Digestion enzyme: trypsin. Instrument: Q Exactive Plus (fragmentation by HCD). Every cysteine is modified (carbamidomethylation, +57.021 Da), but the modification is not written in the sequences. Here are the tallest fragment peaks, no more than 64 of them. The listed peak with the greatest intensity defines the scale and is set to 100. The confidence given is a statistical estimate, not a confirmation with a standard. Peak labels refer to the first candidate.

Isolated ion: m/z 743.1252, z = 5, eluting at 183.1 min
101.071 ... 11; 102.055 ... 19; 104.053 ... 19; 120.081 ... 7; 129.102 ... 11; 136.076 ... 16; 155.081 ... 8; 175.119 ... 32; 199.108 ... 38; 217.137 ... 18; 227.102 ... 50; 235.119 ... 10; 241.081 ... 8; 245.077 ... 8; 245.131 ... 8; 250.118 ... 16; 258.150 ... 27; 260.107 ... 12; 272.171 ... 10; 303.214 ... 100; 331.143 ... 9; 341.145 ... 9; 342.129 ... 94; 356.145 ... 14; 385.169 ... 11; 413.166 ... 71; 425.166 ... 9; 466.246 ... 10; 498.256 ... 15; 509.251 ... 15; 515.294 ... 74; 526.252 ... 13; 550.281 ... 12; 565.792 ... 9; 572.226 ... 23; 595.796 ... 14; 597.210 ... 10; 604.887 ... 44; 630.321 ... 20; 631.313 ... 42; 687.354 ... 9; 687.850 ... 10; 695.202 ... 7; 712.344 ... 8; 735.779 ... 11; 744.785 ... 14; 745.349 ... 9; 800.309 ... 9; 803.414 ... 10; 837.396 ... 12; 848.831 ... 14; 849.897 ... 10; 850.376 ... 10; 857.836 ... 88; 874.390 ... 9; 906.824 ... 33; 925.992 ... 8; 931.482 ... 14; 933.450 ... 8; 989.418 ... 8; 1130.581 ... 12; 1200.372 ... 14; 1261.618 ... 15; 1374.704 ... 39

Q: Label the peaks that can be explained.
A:
ion	m/z
y1	175.119
y2	303.214
y4	515.294
y4^2+	258.150
y5	630.321
y6	745.349
y7	874.390
y8	989.418
y15^2+	906.824
y15^3+	604.887
b2	245.131
b5	550.281
b9	931.482
b9^2+	466.246
b11^2+	595.796
b12	1261.618
b12^2+	631.313
b13	1374.704
b13^2+	687.850
y13-H3PO4^2+	744.785
y15-H3PO4^2+	857.836
b16-NH3^2+	849.897
a2	217.137
internal-PG	155.081
internal-PE-CO	199.108
internal-PE	227.102
internal-PH	235.119
internal-ED	245.077
internal-QM	260.107
internal-MQA	331.143
internal-PED	342.129
internal-PEE	356.145
internal-PEDA	413.166
internal-PEDAI	526.252
Imm-Q	101.071
Imm-E	102.055
Imm-M	104.053

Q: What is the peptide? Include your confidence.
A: MLPHAPGVQMQAIPEDAIPEES[Phospho]GDEDEDDPDKR
Probability correct: 99%